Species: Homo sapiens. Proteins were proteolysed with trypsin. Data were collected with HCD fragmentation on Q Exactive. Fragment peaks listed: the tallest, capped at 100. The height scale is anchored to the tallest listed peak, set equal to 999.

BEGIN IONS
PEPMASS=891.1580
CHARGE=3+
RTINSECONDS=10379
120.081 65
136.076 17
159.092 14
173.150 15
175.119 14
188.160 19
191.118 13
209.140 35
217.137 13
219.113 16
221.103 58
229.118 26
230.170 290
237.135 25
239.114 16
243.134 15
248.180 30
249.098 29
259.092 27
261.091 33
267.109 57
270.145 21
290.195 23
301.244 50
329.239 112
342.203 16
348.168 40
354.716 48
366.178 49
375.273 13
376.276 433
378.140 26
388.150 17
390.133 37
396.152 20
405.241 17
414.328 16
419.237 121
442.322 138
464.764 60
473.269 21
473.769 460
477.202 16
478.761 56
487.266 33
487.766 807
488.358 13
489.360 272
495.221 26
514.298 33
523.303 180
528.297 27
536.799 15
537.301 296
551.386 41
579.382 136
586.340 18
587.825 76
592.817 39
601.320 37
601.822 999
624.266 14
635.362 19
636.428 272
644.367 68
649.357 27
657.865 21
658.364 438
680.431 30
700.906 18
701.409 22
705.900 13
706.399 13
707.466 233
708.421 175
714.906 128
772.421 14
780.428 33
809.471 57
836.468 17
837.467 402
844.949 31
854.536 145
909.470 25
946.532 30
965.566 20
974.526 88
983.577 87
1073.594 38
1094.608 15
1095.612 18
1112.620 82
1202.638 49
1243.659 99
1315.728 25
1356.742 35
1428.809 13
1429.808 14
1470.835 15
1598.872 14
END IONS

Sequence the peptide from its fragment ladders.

The precursor ion at m/z 891.1580 carries charge 3+, so its neutral mass is 2670.452 Da.

Reading the y ions from the C-terminus, with water plus a proton (19.018) as the start:
y1 376.276: +357.258 = K(+229.16)
y2 489.360: +113.084 = L/I
y3 636.428: +147.068 = F
y4 707.466: +71.038 = A
y5 854.536: +147.070 = F
y6 983.577: +129.041 = E
y7 1112.620: +129.043 = E
y8 1243.659: +131.039 = M
y9 1356.742: +113.083 = L/I
y11 1598.872: +242.130 = tentatively E + L/I, order unknown
Mass difference, last y ion to MH+: 1072.59 = a gap that this step does not resolve

b ladder (N-terminus first), start = proton (1.007):
b1 329.239: +328.232 = V with the terminal +229.16
b2 442.322: +113.083 = L/I
b3 579.382: +137.060 = H
b4 708.421: +129.039 = E
b5 837.467: +129.046 = E
b6 974.526: +137.059 = H
b7 1073.594: +99.068 = V
b8 1202.638: +129.044 = E
b9 1315.728: +113.090 = L/I
b10 1428.809: +113.081 = L/I

Sequence matched: [TMT6plex]-VLHEEHVELLMEEFAFLK[TMT6plex] (theoretical mass 2670.450 Da). Caveat: nothing in these steps tells L from I.

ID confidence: 0.99
Explained peaks: 120.08 [Imm-F], 191.12 [internal FA-CO], 209.14 [internal HV-CO], 219.11 [internal FA], 229.12 [internal VE], 230.17 [intact tag], 237.14 [internal HV], 239.11 [internal HE-CO], 243.13 [internal EL], 249.10 [internal HE-H2O], 259.09 [internal EE], 261.09 [internal ME], 267.11 [internal HE], 290.20 [b3^2], 301.24 [a1], 329.24 [b1], 342.20 [internal VEL], 348.17 [internal EHV-H2O], 354.72 [b4^2], 366.18 [internal EHV], 376.28 [y1], 378.14 [internal HEE-H2O], 390.13 [internal MEE], 396.15 [internal HEE], 414.33 [a2], 419.24 [b5^2], 442.32 [b2], 478.76 [b6-H2O^2], 487.77 [b6^2], 489.36 [y2], 495.22 [internal EEHV], 528.30 [b7-H2O^2], 537.30 [b7^2], 551.39 [a3], 579.38 [b3], 592.82 [b8-H2O^2], 601.82 [b8^2], 636.43 [y3], 649.36 [b9-H2O^2], 658.36 [b9^2], 680.43 [a4], 705.90 [b10-H2O^2], 706.40 [b10-H2O^2 isotope], 707.47 [y4], 708.42 [b4], 714.91 [b10^2], 780.43 [b11^2], 809.47 [a5], 837.47 [b5], 844.95 [b12^2], 854.54 [y5], 909.47 [b13^2], 946.53 [a6], 965.57 [y6-H2O], 974.53 [b6], 983.58 [y6], 1073.59 [b7], 1094.61 [y7-H2O], 1095.61 [y7-H2O isotope], 1112.62 [y7], 1202.64 [b8], 1243.66 [y8], 1315.73 [b9], 1356.74 [y9], 1428.81 [b10], 1429.81 [b10 isotope], 1598.87 [y11]